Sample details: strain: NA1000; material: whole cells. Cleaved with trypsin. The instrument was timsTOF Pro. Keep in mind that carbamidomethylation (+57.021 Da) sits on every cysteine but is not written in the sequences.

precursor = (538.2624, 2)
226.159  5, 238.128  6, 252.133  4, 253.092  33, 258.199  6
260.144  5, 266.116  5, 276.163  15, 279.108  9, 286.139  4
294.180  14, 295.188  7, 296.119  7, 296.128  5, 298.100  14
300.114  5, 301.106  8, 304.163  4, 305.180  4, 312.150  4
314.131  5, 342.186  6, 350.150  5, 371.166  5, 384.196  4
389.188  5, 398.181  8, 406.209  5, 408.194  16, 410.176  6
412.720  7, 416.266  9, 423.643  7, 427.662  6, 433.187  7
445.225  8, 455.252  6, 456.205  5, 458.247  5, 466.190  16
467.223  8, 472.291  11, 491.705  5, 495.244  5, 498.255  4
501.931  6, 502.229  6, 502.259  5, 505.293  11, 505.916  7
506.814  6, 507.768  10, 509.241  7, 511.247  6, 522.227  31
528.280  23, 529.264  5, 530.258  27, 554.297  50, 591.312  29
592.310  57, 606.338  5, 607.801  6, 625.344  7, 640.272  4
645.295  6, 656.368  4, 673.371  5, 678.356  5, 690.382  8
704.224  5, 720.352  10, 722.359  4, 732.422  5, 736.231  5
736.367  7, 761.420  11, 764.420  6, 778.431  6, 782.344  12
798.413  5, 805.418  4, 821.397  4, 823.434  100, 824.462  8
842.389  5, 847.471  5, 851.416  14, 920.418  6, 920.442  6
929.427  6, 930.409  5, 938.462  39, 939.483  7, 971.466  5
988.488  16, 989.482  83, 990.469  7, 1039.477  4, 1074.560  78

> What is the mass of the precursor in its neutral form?
Applying (m/z − 1.00728) × 2 yields 1074.510 Da.

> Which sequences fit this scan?
  HDPTAPYFK	0.99

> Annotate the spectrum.
b2 253.092
y2 294.180
b3 350.150
int(PYF) 408.194
b4-18 433.187
b8-18^2 456.205
b5 522.227
precursor-18^2 529.264
int(PTAPY) 530.258
y4 554.297
y5 625.344
b7 782.344
y7-18 805.418
y7 823.434
y8-18 920.442
b8 929.427
y8 938.462